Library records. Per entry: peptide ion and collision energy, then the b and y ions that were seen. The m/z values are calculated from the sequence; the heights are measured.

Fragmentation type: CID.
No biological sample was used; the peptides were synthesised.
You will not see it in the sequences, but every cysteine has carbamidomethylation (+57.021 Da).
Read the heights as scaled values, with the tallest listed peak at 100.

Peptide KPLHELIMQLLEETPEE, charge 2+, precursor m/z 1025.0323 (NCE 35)
374.156 [55] "y3"; 475.203 [22] "y4"; 476.298 [5] "b4"; 545.807 [1] "b9++"; 602.350 [6] "b10++";
604.246 [3] "y5"; 605.341 [5] "b5"; 658.892 [7] "b11++"; 718.425 [8] "b6"; 723.413 [11] "b12++";
733.289 [6] "y6"; 787.934 [23] "b13++"; 831.509 [28] "b7"; 838.458 [84] "b14++"; 846.373 [10] "y7";
855.916 [2] "y14++"; 886.984 [10] "b15++"; 912.458 [2] "y15++"; 951.506 [67] "b16++"; 959.457 [8] "y8";
960.985 [6] "y16++"; 962.549 [18] "b8"; 1087.515 [4] "y9"; 1090.608 [19] "b9"; 1203.692 [32] "b10";
1218.556 [10] "y10"; 1316.776 [48] "b11"; 1331.640 [2] "y11"; 1444.724 [1] "y12"; 1445.818 [34] "b12";
1574.861 [40] "b13"; 1675.909 [100] "b14"; 1710.825 [8] "y14"; 1823.910 [3] "y15"

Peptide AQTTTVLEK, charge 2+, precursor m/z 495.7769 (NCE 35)
200.103 [32] "b2"; 301.151 [8] "b3"; 460.258 [4] "y8++"; 488.308 [4] "y4"; 589.356 [8] "y5";
690.403 [20] "y6"; 791.451 [100] "y7"

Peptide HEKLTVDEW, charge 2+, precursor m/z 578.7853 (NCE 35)
205.097 [38] "y1"; 267.109 [29] "b2"; 334.140 [15] "y2"; 354.706 [6] "b6++"; 395.204 [12] "b3";
412.219 [48] "b7++"; 445.735 [5] "y7++"; 449.167 [23] "y3"; 476.740 [94] "b8++"; 508.288 [12] "b4";
510.256 [2] "y8++"; 548.235 [20] "y4"; 609.336 [13] "b5"; 649.283 [9] "y5"; 708.404 [55] "b6";
762.367 [7] "y6"; 823.431 [100] "b7"; 890.462 [40] "y7"; 952.473 [62] "b8"; 1019.504 [31] "y8"

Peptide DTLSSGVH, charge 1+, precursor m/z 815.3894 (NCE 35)
255.145 [9] "y2"; 312.167 [29] "y3"; 330.166 [3] "b3"; 399.199 [42] "y4"; 417.198 [11] "b4";
486.231 [66] "y5"; 504.230 [4] "b5"; 561.251 [53] "b6"; 599.315 [30] "y6"; 660.320 [100] "b7";
700.362 [86] "y7"

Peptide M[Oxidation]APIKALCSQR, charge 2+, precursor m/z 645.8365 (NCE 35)
219.080 [1] "b2"; 316.133 [2] "b3"; 390.210 [4] "y3"; 429.217 [4] "b4"; 431.732 [13] "y7++";
488.274 [3] "y8++"; 536.800 [100] "y9++"; 550.240 [12] "y4"; 557.312 [2] "b5"; 558.781 [2] "b10++";
572.319 [9] "y10++"; 628.349 [24] "b6"; 663.324 [17] "y5"; 734.361 [44] "y6"; 741.433 [3] "b7";
862.456 [24] "y7"; 901.463 [2] "b8"; 975.540 [4] "y8"; 1072.593 [21] "y9"; 1116.554 [2] "b10";
1143.630 [3] "y10"

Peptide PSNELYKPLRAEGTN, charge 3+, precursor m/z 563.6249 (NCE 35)
185.092 [3] "b2"; 234.108 [1] "y2"; 299.135 [4] "b3"; 416.714 [2] "b7++"; 420.173 [4] "y4";
428.178 [13] "b4"; 429.227 [23] "y8++"; 465.240 [2] "b8++"; 491.210 [1] "y5"; 493.275 [10] "y9++";
521.782 [2] "b9++"; 541.262 [16] "b5"; 574.807 [4] "y10++"; 599.833 [3] "b10++"; 631.349 [10] "y11++";
635.351 [2] "b11++"; 647.311 [4] "y6"; 695.870 [6] "y12++"; 699.872 [19] "b12++"; 704.325 [23] "b6";
728.383 [12] "b13++"; 752.891 [59] "y13++"; 760.395 [4] "y7"; 778.907 [100] "b14++"; 796.407 [42] "y14++";
832.420 [9] "b7"; 857.448 [51] "y8"; 985.543 [2] "y9"

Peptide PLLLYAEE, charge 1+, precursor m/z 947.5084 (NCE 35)
277.103 [1] "y2"; 324.228 [15] "b3"; 348.140 [3] "y3"; 437.312 [22] "b4"; 511.203 [6] "y4";
600.376 [48] "b5"; 624.288 [11] "y5"; 671.413 [70] "b6"; 737.372 [8] "y6"; 800.455 [100] "b7";
850.456 [1] "y7"

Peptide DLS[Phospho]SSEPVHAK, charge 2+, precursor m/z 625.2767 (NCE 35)
218.150 [6] "y2"; 229.118 [10] "b2"; 340.690 [2] "y6++"; 355.209 [16] "y3"; 384.206 [2] "y7++";
396.117 [8] "b3"; 427.722 [5] "y8++"; 454.277 [30] "y4"; 483.149 [2] "b4"; 511.221 [44] "y9++";
551.330 [100] "y5"; 552.224 [24] "b10++"; 567.763 [63] "y10++"; 570.181 [2] "b5"; 680.373 [17] "y6";
699.223 [9] "b6"; 767.405 [22] "y7"; 854.437 [36] "y8"; 895.344 [3] "b8"; 1021.435 [12] "y9";
1032.403 [8] "b9"; 1103.441 [5] "b10"

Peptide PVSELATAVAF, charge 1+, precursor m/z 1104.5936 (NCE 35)
413.203 [5] "b4"; 508.277 [2] "y5"; 526.287 [6] "b5"; 579.314 [3] "y6"; 597.324 [16] "b6";
692.398 [2] "y7"; 698.372 [11] "b7"; 769.409 [41] "b8"; 868.477 [100] "b9"; 908.472 [1] "y9";
939.515 [79] "b10"

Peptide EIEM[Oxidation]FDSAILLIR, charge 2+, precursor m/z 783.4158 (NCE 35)
243.134 [4] "b2"; 288.203 [32] "y2"; 372.177 [5] "b3"; 393.266 [1] "y7++"; 401.287 [61] "y3";
514.371 [100] "y4"; 519.212 [10] "b4"; 524.313 [6] "y9++"; 597.831 [10] "y10++"; 627.455 [42] "y5";
662.352 [31] "y11++"; 666.280 [14] "b5"; 698.492 [39] "y6"; 718.895 [13] "y12++"; 785.524 [1] "y7";
868.339 [9] "b7"; 900.551 [72] "y8"; 939.376 [17] "b8"; 1047.620 [70] "y9"; 1052.460 [33] "b9";
1165.545 [21] "b10"; 1194.655 [21] "y10"; 1278.629 [23] "b11"; 1323.698 [8] "y11"; 1391.713 [20] "b12";
1436.782 [1] "y12"

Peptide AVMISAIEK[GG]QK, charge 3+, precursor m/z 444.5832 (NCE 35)
171.113 [6] "b2"; 459.256 [3] "y7++"; 515.798 [9] "y8++"; 517.309 [1] "y3"; 573.307 [3] "b6";
581.318 [100] "y9++"; 630.853 [2] "y10++"; 646.352 [2] "y4"

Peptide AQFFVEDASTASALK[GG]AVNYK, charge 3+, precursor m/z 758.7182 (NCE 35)
310.176 [3] "y2"; 347.171 [17] "b3"; 418.735 [4] "y6++"; 424.219 [12] "y3"; 475.277 [3] "y7++";
494.240 [7] "b4"; 510.795 [3] "y8++"; 523.287 [8] "y4"; 554.311 [2] "y9++"; 589.830 [3] "y10++";
593.308 [14] "b5"; 594.325 [19] "y5"; 640.354 [9] "y11++"; 683.870 [5] "y12++"; 719.388 [7] "y13++";
722.351 [4] "b6"; 776.902 [12] "y14++"; 836.462 [7] "y6"; 837.378 [4] "b7"; 840.915 [3] "b15++";
841.423 [42] "y15++"; 876.434 [2] "b16++"; 890.957 [46] "y16++"; 908.415 [3] "b8"; 949.547 [5] "y7";
964.492 [58] "y17++"; 982.989 [2] "b18++"; 995.447 [2] "b9"; 1020.584 [6] "y8"; 1038.026 [100] "y18++";
1064.521 [2] "b19++"; 1096.495 [1] "b10"; 1107.616 [4] "y9"; 1178.653 [1] "y10"; 1279.700 [1] "y11"

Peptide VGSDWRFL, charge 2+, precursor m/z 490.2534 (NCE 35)
157.097 [12] "b2"; 244.129 [9] "b3"; 279.170 [9] "y2"; 311.179 [1] "y4++"; 351.172 [3] "b6++";
359.156 [29] "b4"; 368.692 [5] "y5++"; 412.208 [34] "y6++"; 424.706 [28] "b7++"; 435.271 [21] "y3";
440.719 [14] "y7++"; 545.235 [7] "b5"; 621.351 [100] "y4"; 701.337 [14] "b6"; 736.378 [25] "y5";
823.410 [55] "y6"; 848.405 [11] "b7"; 880.431 [42] "y7"

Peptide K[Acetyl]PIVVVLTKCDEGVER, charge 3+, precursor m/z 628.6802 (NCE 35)
240.663 [1] "b4++"; 268.166 [8] "b2"; 304.162 [2] "y2"; 381.250 [19] "b3"; 403.230 [1] "y3";
432.679 [5] "y7++"; 446.797 [2] "b8++"; 460.251 [11] "y4"; 480.318 [10] "b4"; 496.727 [10] "y8++";
547.251 [10] "y9++"; 579.386 [8] "b5"; 589.294 [17] "y5"; 590.860 [5] "b10++"; 603.793 [12] "y10++";
648.373 [9] "b11++"; 653.327 [12] "y11++"; 678.455 [9] "b6"; 702.861 [39] "y12++"; 704.321 [16] "y6";
712.895 [2] "b12++"; 752.395 [19] "y13++"; 790.939 [1] "b14++"; 791.539 [9] "b7"; 808.937 [32] "y14++";
855.461 [3] "b15++"; 857.464 [100] "y15++"; 864.352 [36] "y7"; 892.587 [4] "b8"; 992.447 [7] "y8";
1020.682 [2] "b9"; 1093.494 [6] "y9"; 1206.578 [2] "y10"; 1305.647 [1] "y11"